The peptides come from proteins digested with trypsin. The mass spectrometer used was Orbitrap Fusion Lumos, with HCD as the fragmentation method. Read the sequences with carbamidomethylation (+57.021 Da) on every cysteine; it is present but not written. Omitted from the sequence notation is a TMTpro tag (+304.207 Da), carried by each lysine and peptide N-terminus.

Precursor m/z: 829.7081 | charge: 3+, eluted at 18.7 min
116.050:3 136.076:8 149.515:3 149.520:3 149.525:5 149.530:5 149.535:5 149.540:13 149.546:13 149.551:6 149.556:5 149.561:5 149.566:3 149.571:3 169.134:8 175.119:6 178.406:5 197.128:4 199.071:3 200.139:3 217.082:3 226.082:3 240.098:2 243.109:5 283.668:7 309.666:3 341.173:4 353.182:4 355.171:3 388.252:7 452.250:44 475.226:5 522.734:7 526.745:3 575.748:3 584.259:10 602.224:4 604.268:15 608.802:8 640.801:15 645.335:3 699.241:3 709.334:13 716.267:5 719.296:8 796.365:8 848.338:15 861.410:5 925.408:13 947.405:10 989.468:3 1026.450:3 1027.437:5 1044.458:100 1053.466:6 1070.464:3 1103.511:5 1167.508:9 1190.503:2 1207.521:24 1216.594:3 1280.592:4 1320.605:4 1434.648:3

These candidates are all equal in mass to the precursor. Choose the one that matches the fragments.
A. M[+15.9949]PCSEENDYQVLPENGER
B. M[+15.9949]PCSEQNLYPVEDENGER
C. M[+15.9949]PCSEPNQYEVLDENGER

Chosen: B (M[+15.9949]PCSEQNLYPVEDENGER). Per candidate, the matched b and y ions number 7 for A, 18 for B and 8 for C.

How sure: 0.99
What each peak is:
  1044.458 y9+
  452.250 b1+
  1207.521 y10+
  604.268 y5+
  848.338 y7+
  925.408 b5+
  709.334 b3+
  947.405 y8+
  1167.508 b7+
  169.134 internal-PV-CO
  796.365 b4+
  136.076 Imm-Y
  719.296 y6+
  522.734 y9++
  1053.466 b6+
  175.119 y1+
  475.226 y4+
  1103.511 b7-CH4SO+
  243.109 internal-QN
  1027.437 y9-NH3+
  716.267 internal-PCSEQN
  861.410 b5-CH4SO+
  1320.605 y11+
  602.224 internal-PCSEQ
  197.128 internal-PV
  1280.592 b8+
  1216.594 b8-CH4SO+
  1434.648 y12+
  199.071 internal-SE-H2O
  645.335 b3-CH4SO+
  1026.450 y9-H2O+
  217.082 internal-SE
  989.468 b6-CH4SO+
  1190.503 y10-NH3+